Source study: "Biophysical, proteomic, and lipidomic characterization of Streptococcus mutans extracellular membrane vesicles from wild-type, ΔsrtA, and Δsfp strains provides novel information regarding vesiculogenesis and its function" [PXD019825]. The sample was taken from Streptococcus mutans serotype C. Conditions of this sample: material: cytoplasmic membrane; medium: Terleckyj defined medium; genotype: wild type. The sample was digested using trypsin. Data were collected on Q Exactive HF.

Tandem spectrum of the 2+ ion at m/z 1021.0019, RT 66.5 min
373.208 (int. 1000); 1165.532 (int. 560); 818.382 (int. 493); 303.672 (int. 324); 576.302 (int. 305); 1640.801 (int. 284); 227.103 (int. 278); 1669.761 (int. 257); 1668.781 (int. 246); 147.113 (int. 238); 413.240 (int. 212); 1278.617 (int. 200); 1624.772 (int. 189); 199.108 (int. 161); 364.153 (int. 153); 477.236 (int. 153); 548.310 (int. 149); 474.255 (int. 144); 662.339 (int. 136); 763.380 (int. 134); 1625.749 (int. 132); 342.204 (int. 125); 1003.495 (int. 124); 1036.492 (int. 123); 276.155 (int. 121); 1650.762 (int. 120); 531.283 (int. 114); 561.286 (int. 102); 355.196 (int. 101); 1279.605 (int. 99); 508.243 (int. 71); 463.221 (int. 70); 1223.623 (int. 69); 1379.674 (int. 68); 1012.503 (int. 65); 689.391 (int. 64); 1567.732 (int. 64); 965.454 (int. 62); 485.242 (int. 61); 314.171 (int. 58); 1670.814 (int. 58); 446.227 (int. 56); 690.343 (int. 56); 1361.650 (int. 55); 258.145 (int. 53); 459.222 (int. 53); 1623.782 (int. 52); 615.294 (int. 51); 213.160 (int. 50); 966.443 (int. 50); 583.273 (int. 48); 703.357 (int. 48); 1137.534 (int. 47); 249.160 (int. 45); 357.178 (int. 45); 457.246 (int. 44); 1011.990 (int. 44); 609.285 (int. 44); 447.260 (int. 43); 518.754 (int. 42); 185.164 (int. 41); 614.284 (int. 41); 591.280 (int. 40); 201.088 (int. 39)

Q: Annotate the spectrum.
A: 147.113 is y1 +K, 276.155 is y2 +E, 373.208 is y3 +P, 474.255 is y4 +T, 561.286 is y5 +S, 662.339 is y6 +T, 763.380 is y7 +T, 1223.623 is y11, 703.357 is b6, 818.382 is b7 +D, 965.454 is b8 +F, 1036.492 is b9 +A, 518.754 is b9^2+, 1165.532 is b10 +E, 583.273 is b10^2+, 1278.617 is b11 +I, 1379.674 is b12 +T, 690.343 is b12^2+, 1567.732 is b14 +TS, 1668.781 is b15 +T, 258.145 is y2-H2O, 355.196 is y3-H2O, 1361.650 is b12-H2O, 1650.762 is b15-H2O, 1137.534 is a10, 1640.801 is a15, 1011.990 is prec-H2O^2+, 1012.503 is prec-NH3^2+, 199.108 is internal TP, 201.088 is internal AE, 227.103 is internal PE, 314.171 is internal AEI, 463.221 is internal SLDF

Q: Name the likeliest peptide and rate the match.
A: RNMTSLDFAEITTSTPEK
Reliability: almost certain

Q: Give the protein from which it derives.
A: Large ribosomal subunit protein uL2 (rplB, A0AAX1K108), residues 14 to 31.